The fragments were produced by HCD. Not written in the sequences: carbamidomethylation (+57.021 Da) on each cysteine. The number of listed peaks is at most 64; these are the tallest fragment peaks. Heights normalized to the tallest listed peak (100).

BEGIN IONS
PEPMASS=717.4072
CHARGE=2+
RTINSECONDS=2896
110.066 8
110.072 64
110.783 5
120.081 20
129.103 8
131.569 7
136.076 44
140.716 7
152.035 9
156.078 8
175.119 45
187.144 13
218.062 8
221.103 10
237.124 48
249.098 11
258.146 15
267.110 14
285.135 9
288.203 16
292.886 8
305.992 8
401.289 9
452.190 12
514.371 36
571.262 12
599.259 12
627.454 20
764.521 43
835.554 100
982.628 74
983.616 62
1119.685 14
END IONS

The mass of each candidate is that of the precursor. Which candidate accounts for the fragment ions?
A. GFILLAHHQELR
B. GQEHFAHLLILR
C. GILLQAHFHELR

The answer is B. Ion matches (b and y): 2 for A, 11 for B and 2 for C.

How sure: 0.99
Fragment annotation: y1 at 175.119, y2 at 288.203, y3 at 401.289, y4 at 514.371, y5 at 627.454, y6 at 764.521, y7 at 835.554, y8 at 982.628, y9 at 1119.685, b4 at 452.190, b5 at 599.259, a5 at 571.262, internal EH-H2O at 249.098, internal EH at 267.110, internal HF at 285.135, imm(H) at 110.072, imm(F) at 120.081